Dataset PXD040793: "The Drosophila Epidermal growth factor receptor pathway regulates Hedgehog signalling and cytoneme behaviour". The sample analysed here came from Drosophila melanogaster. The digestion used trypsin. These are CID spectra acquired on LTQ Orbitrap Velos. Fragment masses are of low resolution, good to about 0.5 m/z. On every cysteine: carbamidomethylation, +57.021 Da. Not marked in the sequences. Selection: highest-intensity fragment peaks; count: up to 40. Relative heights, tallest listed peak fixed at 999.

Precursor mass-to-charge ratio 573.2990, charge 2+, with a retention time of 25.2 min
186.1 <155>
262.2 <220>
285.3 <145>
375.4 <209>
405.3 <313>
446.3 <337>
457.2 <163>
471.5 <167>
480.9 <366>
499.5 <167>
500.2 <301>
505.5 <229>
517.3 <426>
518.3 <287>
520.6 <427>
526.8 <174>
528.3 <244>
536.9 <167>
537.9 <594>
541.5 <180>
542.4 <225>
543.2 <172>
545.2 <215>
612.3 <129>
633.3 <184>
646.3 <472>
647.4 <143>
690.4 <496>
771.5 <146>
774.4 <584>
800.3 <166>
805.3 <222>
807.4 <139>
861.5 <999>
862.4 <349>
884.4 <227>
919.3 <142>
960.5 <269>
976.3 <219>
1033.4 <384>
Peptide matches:
1. ANVSQEAAISR (firm, 99%)
Theoretical neutral mass: 1144.5836 Da
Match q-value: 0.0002
From protein: Interference hedgehog (ihog, Q9VM64)
Position in protein: 107-117
Protein's organism: Drosophila melanogaster
Neutral mass: 1144.583 Da
Order taken from the database: S10-R11
Fragment ions: y8 at 861.5 | y10++ at 537.9 | y7 at 774.4 | y6 at 646.3 | y5 at 517.3 | y9++ at 480.9 | y8 isotope at 862.4 | y4 at 446.3 | b5 at 500.2 | y9 at 960.5 | b9 at 884.4 | y2 at 262.2 | y3 at 375.4 | b2 at 186.1 | b8 at 771.5 | b3 at 285.3 | y6 isotope at 647.4 | b6-NH3 at 612.3